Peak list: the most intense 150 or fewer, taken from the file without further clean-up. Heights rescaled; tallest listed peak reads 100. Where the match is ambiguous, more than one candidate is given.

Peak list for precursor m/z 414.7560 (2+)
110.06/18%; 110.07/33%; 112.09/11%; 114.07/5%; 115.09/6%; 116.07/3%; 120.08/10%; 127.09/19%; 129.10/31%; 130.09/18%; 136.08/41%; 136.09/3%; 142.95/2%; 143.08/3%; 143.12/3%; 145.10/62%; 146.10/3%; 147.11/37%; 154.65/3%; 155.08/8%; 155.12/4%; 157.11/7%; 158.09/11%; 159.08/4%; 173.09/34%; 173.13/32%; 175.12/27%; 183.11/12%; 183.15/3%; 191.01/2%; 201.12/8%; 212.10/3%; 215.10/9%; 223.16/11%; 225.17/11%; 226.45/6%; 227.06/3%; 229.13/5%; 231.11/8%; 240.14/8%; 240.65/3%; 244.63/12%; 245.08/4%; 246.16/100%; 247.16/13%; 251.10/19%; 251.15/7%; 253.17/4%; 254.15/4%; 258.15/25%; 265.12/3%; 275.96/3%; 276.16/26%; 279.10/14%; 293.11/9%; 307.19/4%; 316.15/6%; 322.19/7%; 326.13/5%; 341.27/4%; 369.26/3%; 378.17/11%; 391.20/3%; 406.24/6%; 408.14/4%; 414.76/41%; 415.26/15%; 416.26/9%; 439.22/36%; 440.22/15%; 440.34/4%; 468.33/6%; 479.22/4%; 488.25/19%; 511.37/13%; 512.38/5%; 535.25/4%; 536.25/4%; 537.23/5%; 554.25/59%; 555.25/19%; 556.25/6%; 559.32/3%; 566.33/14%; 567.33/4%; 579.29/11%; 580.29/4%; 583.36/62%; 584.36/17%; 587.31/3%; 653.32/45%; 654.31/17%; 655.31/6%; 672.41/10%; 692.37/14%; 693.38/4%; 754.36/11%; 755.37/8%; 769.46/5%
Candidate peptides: {"RIVVDAR": "good"}
Modifications: none; Elemental formula: C35H65N13O10; Precursor mass error: -0.3 ppm; Bonds covered: 6 of 6; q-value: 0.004; Neutral mass: 827.497 Da
Peak labels: y2 (246.16), b5 (583.36), precursor²⁺ (414.76), y1 (175.12), b5 isotope (584.36), precursor²⁺ isotope (415.26), b5-NH3 (566.33), y2 isotope (247.16), y1-NH3 (158.09), imm(R-NH3) (112.09), y6 (672.41), y1-H2O (157.11), b4 (468.33), precursor-NH3²⁺ (406.24), y2-NH3 (229.13), a4 (440.34), b2-NH3 (253.17), b5-NH3 isotope (567.33), a3 (341.27), y5 (559.32), b3 (369.26)

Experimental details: Protein cleavage by trypsin. Fragmentation by HCD.